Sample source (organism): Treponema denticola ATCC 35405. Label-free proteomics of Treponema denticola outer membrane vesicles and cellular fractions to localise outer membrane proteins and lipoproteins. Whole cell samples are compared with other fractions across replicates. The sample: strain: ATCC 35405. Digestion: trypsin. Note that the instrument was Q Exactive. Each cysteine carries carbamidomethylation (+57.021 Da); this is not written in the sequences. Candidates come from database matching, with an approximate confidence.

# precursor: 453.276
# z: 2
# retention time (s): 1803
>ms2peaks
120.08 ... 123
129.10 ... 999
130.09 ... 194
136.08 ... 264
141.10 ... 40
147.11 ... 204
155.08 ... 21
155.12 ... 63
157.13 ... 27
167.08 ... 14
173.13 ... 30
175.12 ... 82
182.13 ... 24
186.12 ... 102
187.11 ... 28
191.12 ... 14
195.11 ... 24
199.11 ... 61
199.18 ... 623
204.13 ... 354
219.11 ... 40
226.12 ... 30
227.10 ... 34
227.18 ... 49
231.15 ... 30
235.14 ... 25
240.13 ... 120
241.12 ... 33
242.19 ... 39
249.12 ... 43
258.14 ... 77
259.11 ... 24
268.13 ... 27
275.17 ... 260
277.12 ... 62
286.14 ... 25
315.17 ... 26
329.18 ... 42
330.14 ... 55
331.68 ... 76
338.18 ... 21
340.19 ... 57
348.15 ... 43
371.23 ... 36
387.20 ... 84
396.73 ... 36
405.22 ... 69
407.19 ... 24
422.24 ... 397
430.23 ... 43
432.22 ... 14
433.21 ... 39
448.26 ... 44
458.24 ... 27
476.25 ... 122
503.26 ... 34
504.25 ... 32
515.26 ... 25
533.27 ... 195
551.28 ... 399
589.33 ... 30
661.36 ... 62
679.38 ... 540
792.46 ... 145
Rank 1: IIKEFAGK
Estimated probability: 0.99
Modifications: none; Calculated monoisotopic mass: 904.5382 Da; Bond coverage: 7 of 7; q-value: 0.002; Observed mass: 904.537 Da
Labelled peaks: y1+ = 147.11 | y2+ = 204.13 | y3+ = 275.17 | y4+ = 422.24 | y5+ = 551.28 | y6+ = 679.38 | y6++ = 340.19 | y7+ = 792.46 | y7++ = 396.73 | b2+ = 227.18 | y1-H2O+ = 129.10 | y1-NH3+ = 130.09 | y2-H2O+ = 186.12 | y2-NH3+ = 187.11 | y3-NH3+ = 258.14 | y4-NH3+ = 405.22 | y5-H2O+ = 533.27 | y6-H2O+ = 661.36 | y6-NH3++ = 331.68 | a2+ = 199.18 | int(FA-CO) = 191.12 | int(FA) = 219.11 | int(IK) = 242.19 | int(EF-CO) = 249.12 | int(EF-H2O) = 259.11 | int(EF) = 277.12 | int(EFA-H2O) = 330.14 | int(EFA) = 348.15 | int(IKE) = 371.23 | int(KEFA) = 476.25 | F immonium = 120.08